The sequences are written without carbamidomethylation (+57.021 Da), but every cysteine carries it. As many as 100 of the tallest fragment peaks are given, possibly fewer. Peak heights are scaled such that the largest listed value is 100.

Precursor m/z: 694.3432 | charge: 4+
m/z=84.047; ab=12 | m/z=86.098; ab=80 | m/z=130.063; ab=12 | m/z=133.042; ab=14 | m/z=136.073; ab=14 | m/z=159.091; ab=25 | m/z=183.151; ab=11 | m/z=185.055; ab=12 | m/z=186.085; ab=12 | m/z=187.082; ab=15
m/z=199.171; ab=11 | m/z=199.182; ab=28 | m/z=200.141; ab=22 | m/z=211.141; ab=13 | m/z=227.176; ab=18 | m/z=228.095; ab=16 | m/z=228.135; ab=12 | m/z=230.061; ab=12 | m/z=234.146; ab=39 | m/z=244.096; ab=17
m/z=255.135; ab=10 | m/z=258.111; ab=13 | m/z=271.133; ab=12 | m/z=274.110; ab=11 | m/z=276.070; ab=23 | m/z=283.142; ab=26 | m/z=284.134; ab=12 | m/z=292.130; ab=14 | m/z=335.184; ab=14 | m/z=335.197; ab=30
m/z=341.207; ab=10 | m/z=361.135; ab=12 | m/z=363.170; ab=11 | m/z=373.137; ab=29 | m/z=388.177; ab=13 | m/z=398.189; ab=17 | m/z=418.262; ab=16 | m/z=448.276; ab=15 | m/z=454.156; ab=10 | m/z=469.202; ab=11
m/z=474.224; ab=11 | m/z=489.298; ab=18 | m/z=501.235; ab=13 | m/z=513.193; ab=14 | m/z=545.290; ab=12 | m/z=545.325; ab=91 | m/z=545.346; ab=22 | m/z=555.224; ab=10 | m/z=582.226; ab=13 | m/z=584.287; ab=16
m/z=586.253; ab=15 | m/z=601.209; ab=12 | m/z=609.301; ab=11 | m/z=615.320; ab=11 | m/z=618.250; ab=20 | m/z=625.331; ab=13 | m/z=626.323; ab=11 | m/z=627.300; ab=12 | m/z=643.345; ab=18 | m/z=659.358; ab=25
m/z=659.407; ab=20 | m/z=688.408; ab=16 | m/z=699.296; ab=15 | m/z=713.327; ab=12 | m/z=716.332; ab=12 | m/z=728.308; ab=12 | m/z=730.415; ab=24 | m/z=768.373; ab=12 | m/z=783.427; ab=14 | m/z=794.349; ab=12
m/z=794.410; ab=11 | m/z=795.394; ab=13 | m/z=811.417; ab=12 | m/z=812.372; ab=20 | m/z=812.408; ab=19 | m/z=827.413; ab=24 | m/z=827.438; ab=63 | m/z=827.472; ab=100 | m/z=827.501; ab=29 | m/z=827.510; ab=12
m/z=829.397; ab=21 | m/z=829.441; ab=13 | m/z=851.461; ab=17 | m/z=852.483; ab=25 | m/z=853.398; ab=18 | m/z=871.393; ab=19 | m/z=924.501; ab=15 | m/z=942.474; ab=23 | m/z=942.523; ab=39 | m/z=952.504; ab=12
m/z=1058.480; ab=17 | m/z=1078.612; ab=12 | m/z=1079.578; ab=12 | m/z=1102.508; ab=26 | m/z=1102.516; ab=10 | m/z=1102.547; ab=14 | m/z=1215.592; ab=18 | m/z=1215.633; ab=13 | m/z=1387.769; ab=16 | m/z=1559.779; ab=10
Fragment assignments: {"234.146": "y2", "335.197": "y3", "448.276": "y4", "545.325": "y5", "659.358": "y6", "730.415": "y7", "827.472": "y8", "942.474": "y9", "1102.516": "y10", "1215.592": "y11", "794.349": "y14++", "227.176": "b2", "341.207": "b3", "643.345": "b6", "829.441": "b7", "942.523": "b8", "1559.779": "b14", "159.091": "y3-H2O++", "625.331": "b6-H2O", "626.323": "b6-NH3", "811.417": "b7-H2O", "812.408": "b7-NH3", "924.501": "b8-H2O", "199.182": "a2", "283.142": "PAN internal", "361.135": "SSAD internal", "373.137": "DQE internal", "84.047": "imm E-H2O", "86.098": "imm L/I", "133.042": "imm C(cam)"}
Top hit: LLNTNSWISSADQELCDPANPITSK
How sure: high, 99%
Monoisotopic mass: 2773.3229 Da; Mass error: +7.5 ppm; Backbone bonds with an ion: 16 of 24; Neutral mass: 2773.344 Da

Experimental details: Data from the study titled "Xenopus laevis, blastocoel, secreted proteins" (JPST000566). The specimen is from Xenopus laevis. NanoLC-MS/MS with miniaturized spray columns on Orbitrap Fusion Lumos, TripleTOF 5600 or Q Exactive. Peptides were produced with trypsin as the protease.